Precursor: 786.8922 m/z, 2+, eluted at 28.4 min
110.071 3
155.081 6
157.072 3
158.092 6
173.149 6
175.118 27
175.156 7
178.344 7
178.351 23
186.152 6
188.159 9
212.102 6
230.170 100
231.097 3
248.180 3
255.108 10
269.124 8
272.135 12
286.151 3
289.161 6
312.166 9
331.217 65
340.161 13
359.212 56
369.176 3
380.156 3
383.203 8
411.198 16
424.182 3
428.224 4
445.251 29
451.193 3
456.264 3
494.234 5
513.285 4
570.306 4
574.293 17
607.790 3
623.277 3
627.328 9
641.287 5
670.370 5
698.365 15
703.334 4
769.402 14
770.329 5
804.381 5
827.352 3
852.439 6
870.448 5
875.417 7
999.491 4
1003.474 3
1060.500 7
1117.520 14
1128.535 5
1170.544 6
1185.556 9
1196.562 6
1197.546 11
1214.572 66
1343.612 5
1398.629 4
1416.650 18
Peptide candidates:
* (tmt)-EPGGGAATEEGVNR (99%)
Precursor error: -2.8 ppm
Bond coverage: 13 of 13
Taxon: Homo sapiens
Observed mass: 1571.770 Da
Identified fragments:
y1 175.12
y2 289.16
y4 445.25
y5 574.29
y6 703.33
y7 804.38
y8 875.42
y10 1003.47
y11 1060.50
y12 1117.52
y13 1214.57
y13^2 607.79
b1 359.21
b2 456.26
b3 513.29
b4 570.31
b5 627.33
b6 698.37
b7 769.40
b8 870.45
b9 999.49
b10 1128.54
b11 1185.56
y1-NH3 158.09
y2-NH3 272.14
y4-NH3 428.22
y13-H2O 1196.56
y13-NH3 1197.55
b8-H2O 852.44
a1 331.22
a6 670.37
int(PG) 155.08
int(PGG) 212.10
int(TE) 231.10
int(PGGG) 269.12
int(PGGGA) 340.16
int(PGGGAA) 411.20
whole tag 230.17

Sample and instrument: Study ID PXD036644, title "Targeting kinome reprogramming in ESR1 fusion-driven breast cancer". Species in the dataset: Homo sapiens and Mus musculus. Sample conditions: material: patient-derived xenograft tumor; clinical group: ER-positive breast cancer; fraction: 04. Digestion enzyme: trypsin. Instrument: LTQ Orbitrap (fragmentation by HCD).